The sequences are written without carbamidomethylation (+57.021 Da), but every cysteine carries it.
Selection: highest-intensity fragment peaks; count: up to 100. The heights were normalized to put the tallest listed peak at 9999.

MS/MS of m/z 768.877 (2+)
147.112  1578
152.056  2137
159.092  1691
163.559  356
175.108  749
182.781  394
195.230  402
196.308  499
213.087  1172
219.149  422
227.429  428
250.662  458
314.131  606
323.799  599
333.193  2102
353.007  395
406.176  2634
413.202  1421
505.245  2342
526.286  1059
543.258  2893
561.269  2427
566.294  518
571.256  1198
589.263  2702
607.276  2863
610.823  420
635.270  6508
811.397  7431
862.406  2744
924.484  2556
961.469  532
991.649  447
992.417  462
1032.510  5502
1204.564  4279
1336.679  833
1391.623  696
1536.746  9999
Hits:
1) [Gln->pyro-Glu]-QFFVAVDREEWK 0.99
Bond coverage: 6 of 11
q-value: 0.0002
Precursor neutral mass: 1535.739 Da
Stretches of unproven order: Q1-F3, D7-E10
Peak assignments:
1536.75 p
1032.51 y8
1204.56 b10
862.41 y6
406.18 b3
505.25 b4
333.19 y2
159.09 imm(W)
147.11 y1
961.47 y7
566.29 y9^2

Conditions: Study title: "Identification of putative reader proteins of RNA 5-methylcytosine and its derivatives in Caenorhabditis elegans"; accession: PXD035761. Species sampled: Caenorhabditis elegans. The sample: material: whole worm lysate, RNA bait pulldown; time: gravid adult; medium: NGM plates with E. coli HB101. Cleavage enzyme: trypsin. Measured on Q Exactive. Peaks come from MaxQuant's processed lists, in which most multiply charged fragments are given as 1+.